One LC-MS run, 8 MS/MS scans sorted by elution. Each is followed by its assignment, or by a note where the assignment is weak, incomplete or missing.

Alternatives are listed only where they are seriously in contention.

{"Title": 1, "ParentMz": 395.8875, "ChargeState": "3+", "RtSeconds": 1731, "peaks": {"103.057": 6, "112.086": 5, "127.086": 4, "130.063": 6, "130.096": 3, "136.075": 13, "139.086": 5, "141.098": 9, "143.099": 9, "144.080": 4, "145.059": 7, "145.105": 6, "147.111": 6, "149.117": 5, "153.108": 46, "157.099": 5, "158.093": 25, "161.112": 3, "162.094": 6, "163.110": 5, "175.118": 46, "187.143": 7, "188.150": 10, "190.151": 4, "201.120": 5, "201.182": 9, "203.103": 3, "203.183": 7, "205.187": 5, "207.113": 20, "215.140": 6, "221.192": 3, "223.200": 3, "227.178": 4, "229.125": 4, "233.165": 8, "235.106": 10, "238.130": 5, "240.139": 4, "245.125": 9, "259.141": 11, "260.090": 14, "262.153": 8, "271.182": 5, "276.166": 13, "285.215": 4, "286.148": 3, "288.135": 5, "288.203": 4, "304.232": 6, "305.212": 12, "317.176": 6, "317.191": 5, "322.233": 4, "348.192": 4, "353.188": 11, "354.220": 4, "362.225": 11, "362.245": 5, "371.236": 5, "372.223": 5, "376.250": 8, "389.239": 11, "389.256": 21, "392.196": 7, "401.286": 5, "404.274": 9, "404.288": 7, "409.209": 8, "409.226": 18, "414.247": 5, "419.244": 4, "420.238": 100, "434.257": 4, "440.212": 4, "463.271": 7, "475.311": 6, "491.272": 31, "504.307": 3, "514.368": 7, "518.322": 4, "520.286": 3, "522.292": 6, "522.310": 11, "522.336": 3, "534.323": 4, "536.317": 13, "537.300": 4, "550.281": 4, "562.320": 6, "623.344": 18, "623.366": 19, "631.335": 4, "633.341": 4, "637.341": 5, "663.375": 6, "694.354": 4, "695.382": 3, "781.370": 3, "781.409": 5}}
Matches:
1) [+304.2054]-ADAAPPPSR (75%)
2) none of these (25%)
Annotation: 175.118 [y1] | 491.272 [b2] | 158.093 [y1-NH3] | 305.212 [tag ion] | 245.125 [y2-NH3] | 262.153 [y2] | 376.250 [b1] | 562.320 [b3] | 112.086 [imm R-NH3] | 633.341 [b4] | 534.323 [a3] | 348.192 [y7^2] | 695.382 [y7]

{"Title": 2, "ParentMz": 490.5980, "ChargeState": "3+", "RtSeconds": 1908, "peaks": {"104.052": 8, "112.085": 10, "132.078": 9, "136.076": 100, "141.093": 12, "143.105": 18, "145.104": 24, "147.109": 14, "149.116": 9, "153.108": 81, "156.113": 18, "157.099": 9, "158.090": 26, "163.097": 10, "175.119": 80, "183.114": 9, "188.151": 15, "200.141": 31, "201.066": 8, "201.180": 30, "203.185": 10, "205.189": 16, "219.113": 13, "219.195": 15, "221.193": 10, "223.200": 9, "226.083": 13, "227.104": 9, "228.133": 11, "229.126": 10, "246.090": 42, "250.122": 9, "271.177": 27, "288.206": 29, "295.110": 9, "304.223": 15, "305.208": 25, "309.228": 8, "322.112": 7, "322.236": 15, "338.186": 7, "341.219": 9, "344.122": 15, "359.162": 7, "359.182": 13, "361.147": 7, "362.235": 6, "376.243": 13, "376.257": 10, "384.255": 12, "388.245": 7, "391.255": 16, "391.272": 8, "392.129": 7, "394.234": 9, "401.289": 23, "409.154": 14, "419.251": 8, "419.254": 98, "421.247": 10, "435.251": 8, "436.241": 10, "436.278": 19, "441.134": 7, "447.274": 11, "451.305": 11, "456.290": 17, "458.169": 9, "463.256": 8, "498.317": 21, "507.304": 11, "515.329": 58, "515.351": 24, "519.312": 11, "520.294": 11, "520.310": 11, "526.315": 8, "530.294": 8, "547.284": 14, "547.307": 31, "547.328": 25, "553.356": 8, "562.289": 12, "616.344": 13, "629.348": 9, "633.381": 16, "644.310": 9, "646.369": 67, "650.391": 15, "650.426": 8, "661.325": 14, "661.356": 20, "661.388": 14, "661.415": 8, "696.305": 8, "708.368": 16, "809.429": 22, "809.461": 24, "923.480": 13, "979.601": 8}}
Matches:
1) [+304.2054]-NQNYMNILR (99%)
Modifications: an iTRAQ 8-plex tag on the N-terminus
Taxon: Felis catus
Annotation: 136.076 [imm Y] | 419.254 [b1] | 175.119 [y1] | 646.369 [y5] | 515.329 [y4] | 547.307 [b2] | 288.206 [y2] | 271.177 [y2-NH3] | 158.090 [y1-NH3] | 401.289 [y3] | 809.429 [y6] | 661.356 [b3] | 391.255 [a1] | 409.154 [int NYM] | 923.480 [y7] | 384.255 [y3-NH3] | 519.312 [a2] | 629.348 [y5-NH3] | 341.219 [int NIL] | 104.052 [imm M] | 530.294 [b2-NH3]

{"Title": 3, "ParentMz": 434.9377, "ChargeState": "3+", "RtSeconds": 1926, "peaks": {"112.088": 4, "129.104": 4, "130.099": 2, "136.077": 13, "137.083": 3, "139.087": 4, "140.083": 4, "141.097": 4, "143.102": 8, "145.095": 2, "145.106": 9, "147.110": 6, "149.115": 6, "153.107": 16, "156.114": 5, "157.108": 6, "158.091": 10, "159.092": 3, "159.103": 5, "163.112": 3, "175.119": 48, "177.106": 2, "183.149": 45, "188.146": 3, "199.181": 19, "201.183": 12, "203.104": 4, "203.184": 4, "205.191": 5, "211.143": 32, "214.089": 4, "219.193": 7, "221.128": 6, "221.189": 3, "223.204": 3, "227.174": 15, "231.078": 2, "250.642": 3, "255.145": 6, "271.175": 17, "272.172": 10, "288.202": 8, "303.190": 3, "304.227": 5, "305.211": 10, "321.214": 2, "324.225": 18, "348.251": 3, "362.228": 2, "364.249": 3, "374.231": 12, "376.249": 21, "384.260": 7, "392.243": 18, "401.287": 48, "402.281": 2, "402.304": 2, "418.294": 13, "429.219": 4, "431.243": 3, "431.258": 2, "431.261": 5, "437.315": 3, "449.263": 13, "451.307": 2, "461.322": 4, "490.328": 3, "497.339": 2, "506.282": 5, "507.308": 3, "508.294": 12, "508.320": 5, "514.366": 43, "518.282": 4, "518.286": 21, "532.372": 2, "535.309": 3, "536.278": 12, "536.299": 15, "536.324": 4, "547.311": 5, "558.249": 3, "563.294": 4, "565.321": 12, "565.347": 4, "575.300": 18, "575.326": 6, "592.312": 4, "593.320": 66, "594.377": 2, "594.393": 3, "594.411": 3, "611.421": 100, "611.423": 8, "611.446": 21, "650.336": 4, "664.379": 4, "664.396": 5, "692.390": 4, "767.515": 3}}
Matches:
1) [+304.2054]-SGSGVPILLR (99%)
Modifications: an iTRAQ 8-plex tag on the N-terminus
Taxon: Felis catus
Annotation: 593.320 [b4] | 401.287 [y3] | 175.119 [y1] | 514.366 [y4] | 518.286 [b3-H2O] | 392.243 [b1] | 271.175 [y2-NH3] | 536.299 [b3] | 449.263 [b2] | 565.321 [a4] | 305.211 [tag ion] | 158.091 [y1-NH3] | 611.423 [y5] | 288.202 [y2] | 384.260 [y7^2] | 157.108 [y1-H2O] | 664.396 [a5] | 692.390 [b5] | 112.088 [imm R-NH3] | 437.315 [int PILL] | 767.515 [y7] | 594.393 [y5-NH3] | 364.249 [a1] | 497.339 [y4-NH3] | 431.258 [b2-H2O]

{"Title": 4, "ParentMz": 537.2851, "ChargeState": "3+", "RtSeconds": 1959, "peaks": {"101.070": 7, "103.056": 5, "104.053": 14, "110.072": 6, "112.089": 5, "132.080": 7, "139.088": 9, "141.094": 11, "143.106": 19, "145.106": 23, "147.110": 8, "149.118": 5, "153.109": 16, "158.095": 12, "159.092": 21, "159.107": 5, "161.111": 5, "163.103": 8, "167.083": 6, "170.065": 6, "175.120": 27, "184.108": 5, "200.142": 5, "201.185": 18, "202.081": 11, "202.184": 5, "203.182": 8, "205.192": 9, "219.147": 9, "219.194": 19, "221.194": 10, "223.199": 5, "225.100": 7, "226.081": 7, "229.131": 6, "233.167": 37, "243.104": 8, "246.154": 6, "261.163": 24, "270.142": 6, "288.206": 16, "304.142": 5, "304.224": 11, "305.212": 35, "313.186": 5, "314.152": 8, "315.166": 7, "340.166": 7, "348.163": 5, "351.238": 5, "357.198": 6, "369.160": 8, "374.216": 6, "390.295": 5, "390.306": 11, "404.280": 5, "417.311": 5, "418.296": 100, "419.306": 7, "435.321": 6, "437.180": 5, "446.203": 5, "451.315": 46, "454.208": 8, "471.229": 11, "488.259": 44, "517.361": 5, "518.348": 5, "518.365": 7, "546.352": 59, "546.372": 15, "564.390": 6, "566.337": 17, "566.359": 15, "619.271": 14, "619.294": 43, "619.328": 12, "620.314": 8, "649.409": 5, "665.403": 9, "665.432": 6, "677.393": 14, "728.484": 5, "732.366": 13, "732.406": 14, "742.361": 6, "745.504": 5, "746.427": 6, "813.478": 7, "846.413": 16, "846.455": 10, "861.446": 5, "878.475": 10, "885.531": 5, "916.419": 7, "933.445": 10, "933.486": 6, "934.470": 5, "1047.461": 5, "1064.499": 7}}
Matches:
1) [+304.2054]-IQMSNLMNQAR (99%)
Modifications: an iTRAQ 8-plex tag on the N-terminus
Annotation: 418.296 [b1] | 546.352 [b2] | 488.259 [y4] | 619.294 [y5] | 305.212 [tag ion] | 175.120 [y1] | 846.413 [y7] | 104.053 [imm M] | 677.393 [b3] | 158.095 [y1-NH3] | 390.306 [a1] | 471.229 [y4-NH3] | 878.475 [b5] | 933.445 [y8] | 1064.499 [y9] | 916.419 [y8-NH3] | 315.166 [int SNL] | 518.365 [a2] | 101.070 [imm Q] | 746.427 [b4-H2O] | 246.154 [y2] | 374.216 [y3] | 229.131 [y2-NH3] | 446.203 [int MSNL] | 861.446 [b5-NH3] | 1047.461 [y9-NH3] | 649.409 [a3]

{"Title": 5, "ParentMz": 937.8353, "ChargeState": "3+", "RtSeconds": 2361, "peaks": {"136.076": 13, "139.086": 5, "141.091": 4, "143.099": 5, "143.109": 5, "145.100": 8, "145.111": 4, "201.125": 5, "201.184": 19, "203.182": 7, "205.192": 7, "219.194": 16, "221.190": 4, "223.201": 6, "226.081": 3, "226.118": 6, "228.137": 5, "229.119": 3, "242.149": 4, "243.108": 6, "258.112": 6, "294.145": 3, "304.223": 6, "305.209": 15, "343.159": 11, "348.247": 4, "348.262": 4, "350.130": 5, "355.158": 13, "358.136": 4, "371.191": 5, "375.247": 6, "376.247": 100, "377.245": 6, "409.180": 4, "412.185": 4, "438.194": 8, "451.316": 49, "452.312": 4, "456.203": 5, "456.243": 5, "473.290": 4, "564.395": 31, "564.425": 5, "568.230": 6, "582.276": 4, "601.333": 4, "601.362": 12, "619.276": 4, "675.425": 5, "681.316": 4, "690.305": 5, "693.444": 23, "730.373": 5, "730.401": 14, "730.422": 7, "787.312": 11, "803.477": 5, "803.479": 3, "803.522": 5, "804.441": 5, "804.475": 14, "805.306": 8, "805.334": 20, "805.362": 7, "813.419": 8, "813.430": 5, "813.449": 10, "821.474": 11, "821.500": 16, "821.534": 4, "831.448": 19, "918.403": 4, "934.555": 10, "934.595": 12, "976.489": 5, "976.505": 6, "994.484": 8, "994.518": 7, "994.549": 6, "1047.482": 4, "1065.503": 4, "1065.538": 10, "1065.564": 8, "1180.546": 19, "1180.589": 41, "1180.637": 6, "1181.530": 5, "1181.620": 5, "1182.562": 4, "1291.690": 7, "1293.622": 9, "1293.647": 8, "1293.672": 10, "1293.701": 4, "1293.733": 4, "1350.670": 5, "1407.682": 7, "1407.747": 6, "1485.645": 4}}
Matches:
1) [+304.2054]-APQETYADIGGLDNQIQEIK[+304.2054] (99%)
Modifications: an iTRAQ 8-plex tag on the N-terminus and an iTRAQ 8-plex tag on K20
Taxon: Felis catus
Annotation: 376.247 [b1] | 451.316 [y1] | 1180.589 [b8] | 564.395 [y2] | 693.444 [y3] | 831.448 [b5] | 821.500 [y4] | 305.209 [tag ion] | 730.401 [b4] | 804.475 [y4-NH3] | 355.158 [int PQE] | 136.076 [imm Y] | 601.362 [b3] | 934.595 [y5] | 343.159 [int LDN] | 1293.672 [b9] | 813.449 [b5-H2O] | 1065.564 [b7] | 994.518 [b6] | 1291.690 [y8] | 1407.682 [b11] | 226.118 [int PQ] | 243.108 [int NQ] | 976.505 [b6-H2O] | 1350.670 [b10] | 675.425 [y3-H2O] | 690.305 [int PQETYA] | 201.125 [int DI-CO] | 371.191 [int IQE] | 456.203 [int PQET] | 358.136 [int DNQ] | 242.149 [int QI] | 229.119 [int DI] | 803.479 [y4-H2O]

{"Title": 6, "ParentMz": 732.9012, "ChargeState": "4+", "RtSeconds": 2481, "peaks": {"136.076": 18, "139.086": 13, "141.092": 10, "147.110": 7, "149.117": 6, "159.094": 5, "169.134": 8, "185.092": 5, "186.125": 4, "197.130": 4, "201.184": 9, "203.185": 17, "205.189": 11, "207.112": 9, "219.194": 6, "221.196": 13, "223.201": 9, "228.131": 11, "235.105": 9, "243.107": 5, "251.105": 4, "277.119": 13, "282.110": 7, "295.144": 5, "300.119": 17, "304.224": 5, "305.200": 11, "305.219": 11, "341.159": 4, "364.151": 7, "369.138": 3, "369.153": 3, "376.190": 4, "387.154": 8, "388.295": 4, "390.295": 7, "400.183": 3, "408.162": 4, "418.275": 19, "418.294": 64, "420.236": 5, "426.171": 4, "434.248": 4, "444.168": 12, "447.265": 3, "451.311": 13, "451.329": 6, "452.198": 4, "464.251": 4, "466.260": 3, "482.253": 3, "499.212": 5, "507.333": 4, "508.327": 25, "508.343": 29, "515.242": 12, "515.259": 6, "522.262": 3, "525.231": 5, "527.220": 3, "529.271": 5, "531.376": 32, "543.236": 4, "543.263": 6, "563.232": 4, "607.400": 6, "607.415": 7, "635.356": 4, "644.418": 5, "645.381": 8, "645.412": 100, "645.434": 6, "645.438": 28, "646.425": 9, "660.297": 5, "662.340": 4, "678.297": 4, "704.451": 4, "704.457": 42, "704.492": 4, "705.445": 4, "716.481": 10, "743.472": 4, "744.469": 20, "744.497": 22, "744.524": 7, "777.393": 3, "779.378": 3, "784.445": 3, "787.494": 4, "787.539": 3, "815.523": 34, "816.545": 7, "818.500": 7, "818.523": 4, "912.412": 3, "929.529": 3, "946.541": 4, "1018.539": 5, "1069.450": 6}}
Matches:
1) [+304.2054]-IINVAPSDSGVYSFEVQNPVGK[+304.2054] (90%)
Modifications: an iTRAQ 8-plex tag on the N-terminus and an iTRAQ 8-plex tag on K22
Taxon: Felis catus
Annotation: 418.294 [b1] | 704.457 [y4] | 815.523 [b5] | 531.376 [b2] | 508.343 [y2] | 744.497 [b4] | 136.076 [imm Y] | 300.119 [int PSD] | 451.311 [y1] | 444.168 [int PSDSG] | 390.295 [a1] | 818.500 [y5] | 364.151 [int SFE] | 282.110 [int PSD-H2O] | 607.415 [y3] | 645.434 [b3] | 543.236 [int PSDSGV] | 946.541 [y6] | 929.529 [y6-NH3]

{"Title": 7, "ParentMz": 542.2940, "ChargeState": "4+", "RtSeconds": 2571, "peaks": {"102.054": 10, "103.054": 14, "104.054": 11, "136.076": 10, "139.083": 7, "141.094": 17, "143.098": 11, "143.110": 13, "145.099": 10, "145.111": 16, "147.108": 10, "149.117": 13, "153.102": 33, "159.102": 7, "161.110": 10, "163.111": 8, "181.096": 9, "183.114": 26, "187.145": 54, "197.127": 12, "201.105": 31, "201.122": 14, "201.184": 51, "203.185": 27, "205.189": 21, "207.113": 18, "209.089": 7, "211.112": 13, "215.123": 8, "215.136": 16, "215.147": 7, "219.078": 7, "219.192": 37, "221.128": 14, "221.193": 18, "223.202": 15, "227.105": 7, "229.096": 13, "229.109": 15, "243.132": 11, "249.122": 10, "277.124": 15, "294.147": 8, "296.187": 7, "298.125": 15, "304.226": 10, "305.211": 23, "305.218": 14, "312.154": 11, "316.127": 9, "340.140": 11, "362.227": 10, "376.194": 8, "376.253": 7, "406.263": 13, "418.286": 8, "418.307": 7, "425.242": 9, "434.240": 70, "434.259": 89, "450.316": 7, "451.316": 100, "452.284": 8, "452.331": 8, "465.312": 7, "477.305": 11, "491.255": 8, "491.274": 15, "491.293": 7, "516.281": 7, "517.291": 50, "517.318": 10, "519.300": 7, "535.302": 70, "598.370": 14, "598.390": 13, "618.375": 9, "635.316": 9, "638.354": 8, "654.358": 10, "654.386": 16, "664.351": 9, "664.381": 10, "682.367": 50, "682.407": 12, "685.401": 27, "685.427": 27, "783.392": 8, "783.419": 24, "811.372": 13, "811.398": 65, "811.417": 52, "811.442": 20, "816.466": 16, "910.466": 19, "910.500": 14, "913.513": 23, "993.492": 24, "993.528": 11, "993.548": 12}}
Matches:
1) [+304.2054]-ETFEVTLEPMSFK[+304.2054] (99%)
Modifications: an iTRAQ 8-plex tag on the N-terminus and an iTRAQ 8-plex tag on K13
Taxon: Felis catus
Annotation: 451.316 [y1] | 434.259 [b1] | 535.302 [b2] | 811.417 [b4] | 682.367 [b3] | 517.291 [b2-H2O] | 685.427 [y3] | 783.419 [a4] | 305.211 [tag ion] | 913.513 [y5] | 910.466 [b5] | 816.466 [y4] | 654.386 [a3] | 598.390 [y2] | 406.263 [a1] | 104.054 [imm M] | 993.528 [b6-H2O] | 102.054 [imm E] | 664.351 [b3-H2O]

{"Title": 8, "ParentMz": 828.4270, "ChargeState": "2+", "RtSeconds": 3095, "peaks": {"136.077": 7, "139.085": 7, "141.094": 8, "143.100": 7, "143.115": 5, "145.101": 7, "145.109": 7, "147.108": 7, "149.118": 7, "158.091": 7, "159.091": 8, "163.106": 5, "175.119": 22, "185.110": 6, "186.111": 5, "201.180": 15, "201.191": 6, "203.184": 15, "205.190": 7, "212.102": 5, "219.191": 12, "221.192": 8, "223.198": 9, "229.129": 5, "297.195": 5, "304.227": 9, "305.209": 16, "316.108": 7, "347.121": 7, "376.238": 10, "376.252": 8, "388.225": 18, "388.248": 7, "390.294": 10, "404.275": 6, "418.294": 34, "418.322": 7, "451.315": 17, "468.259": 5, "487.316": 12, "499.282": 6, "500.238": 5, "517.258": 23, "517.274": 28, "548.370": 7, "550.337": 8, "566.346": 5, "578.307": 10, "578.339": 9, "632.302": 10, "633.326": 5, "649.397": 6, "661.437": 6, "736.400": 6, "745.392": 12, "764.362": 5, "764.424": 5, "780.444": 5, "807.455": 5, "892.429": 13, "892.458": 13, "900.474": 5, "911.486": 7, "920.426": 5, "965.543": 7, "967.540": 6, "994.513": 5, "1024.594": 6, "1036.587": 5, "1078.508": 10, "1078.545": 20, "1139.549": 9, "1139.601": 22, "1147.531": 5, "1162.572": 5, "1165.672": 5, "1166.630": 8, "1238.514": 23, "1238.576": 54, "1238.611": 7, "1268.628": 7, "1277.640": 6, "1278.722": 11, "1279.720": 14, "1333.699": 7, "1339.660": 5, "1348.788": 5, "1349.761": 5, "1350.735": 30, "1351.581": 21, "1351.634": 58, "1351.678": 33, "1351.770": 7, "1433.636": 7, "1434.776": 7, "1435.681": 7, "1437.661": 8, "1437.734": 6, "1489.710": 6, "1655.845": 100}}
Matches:
1) [+304.2054]-LC[+57.0215]WFLDEAAAR (99%)
Modifications: an iTRAQ 8-plex tag on the N-terminus and carbamidomethylation on C2
Taxon: Felis catus
Annotation: 1238.576 [y10] | 418.294 [b1] | 517.274 [y5] | 175.119 [y1] | 1139.601 [b6] | 1078.545 [y9] | 388.225 [y4] | 892.458 [y8] | 745.392 [y7] | 390.294 [a1] | 632.302 [y6] | 550.337 [a2] | 159.091 [imm W] | 911.486 [b4] | 158.091 [y1-NH3] | 1268.628 [b7] | 736.400 [a3] | 229.129 [y2-NH3] | 1339.660 [b8] | 500.238 [y5-NH3]

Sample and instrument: Material from Felis catus was analysed. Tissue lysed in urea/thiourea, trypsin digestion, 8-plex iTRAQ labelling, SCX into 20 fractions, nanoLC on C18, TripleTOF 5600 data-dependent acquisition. Experimental condition: time: 7 days post-infection. The proteins were cleaved with trypsin. Which instrument? TripleTOF 5600.